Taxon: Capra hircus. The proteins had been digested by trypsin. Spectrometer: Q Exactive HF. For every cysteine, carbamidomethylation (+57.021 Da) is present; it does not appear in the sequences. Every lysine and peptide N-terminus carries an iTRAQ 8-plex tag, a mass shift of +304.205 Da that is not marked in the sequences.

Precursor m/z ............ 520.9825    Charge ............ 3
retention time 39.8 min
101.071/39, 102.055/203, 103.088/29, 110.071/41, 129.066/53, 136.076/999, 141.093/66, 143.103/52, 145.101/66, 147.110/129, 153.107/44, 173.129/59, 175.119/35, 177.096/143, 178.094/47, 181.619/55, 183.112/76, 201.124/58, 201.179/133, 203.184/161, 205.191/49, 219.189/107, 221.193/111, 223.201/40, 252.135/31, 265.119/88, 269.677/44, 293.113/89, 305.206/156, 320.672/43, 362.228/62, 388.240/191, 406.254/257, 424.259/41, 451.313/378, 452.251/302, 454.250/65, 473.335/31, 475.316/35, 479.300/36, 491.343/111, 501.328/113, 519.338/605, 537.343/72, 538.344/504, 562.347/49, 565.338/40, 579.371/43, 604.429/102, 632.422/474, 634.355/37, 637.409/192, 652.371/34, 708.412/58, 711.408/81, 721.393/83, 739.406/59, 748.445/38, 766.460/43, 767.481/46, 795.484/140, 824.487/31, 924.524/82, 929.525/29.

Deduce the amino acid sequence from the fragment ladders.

The precursor's neutral mass is 1559.926 Da, given m/z 520.9825 and charge 3+.

y series, reading in from the C-terminus, initial value water plus a proton (19.018):
y1 451.313: +432.295 = K(+304.21)
y2 538.344: +87.031 = S
y3 637.409: +99.065 = V
y4 766.460: +129.051 = E
From the last y ion to the whole peptide (MH+): 794.47 = a stretch of undetermined residues

b ions: N-terminus first, starting mass one proton (1.007):
b1 406.254: +405.247 = T with the terminal +304.21
b2 519.338: +113.084 = L/I
b3 632.422: +113.084 = L/I
b4 795.484: +163.062 = Y
b5 924.524: +129.040 = E
End of the b ladder to MH+ - H2O: 618.40 = a gap that may be K(+304.21) + W (this step gives no order)

Calculated mass 1559.938 Da; matched peptide TLIYEVSK. Note that the steps do not separate L from I.

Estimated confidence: 99%
Annotated peaks: immonium E = 102.055 | immonium Y = 136.076 | y2 2+ = 269.677 | b1 = 406.254 | y1 = 451.313 | a2 = 491.343 | b2-H2O = 501.328 | b2 = 519.338 | y2 = 538.344 | a3 = 604.429 | b3 = 632.422 | y3 = 637.409 | y4-H2O = 748.445 | y4 = 766.460 | b4 = 795.484 | b5 = 924.524